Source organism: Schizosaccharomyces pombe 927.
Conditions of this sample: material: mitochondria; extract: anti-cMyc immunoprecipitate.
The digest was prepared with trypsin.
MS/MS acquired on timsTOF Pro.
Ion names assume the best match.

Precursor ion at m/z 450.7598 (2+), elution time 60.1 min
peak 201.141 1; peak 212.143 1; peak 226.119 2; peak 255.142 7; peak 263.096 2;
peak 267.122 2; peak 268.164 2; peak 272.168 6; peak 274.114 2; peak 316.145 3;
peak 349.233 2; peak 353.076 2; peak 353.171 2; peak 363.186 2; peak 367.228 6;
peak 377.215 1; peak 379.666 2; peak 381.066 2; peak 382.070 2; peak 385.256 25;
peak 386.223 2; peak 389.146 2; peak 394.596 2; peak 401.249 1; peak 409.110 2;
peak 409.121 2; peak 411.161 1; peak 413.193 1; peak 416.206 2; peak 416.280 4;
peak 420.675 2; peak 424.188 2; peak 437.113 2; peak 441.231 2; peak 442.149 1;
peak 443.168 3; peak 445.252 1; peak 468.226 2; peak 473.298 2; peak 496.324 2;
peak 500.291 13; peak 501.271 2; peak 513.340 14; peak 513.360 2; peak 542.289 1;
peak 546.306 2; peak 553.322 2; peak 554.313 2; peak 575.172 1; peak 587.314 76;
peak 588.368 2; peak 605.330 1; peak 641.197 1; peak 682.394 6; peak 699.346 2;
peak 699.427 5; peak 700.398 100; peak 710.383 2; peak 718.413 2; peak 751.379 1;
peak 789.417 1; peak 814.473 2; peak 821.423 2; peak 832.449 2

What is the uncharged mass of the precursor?
Take the m/z, subtract 1.00728, multiply what remains by 2, and you get 899.505 Da.

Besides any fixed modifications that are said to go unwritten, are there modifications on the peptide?
Negative.

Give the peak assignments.
y6 700.398
y5 587.314
y3 385.256
y2-NH3 255.142
y6-H2O 682.394
y2 272.168

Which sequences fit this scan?
SIISDIPR (confidence 99%)

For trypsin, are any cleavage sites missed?
There are none.

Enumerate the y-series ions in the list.
y2, y3, y5 and y6.

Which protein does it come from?
Pyruvyl transferase 1 (pvg1, Q9UT27), residues 141 to 148.

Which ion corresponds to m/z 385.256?
m/z 385.256 is labelled y3, which refers to the last 3 residues (IPR), charge 1+.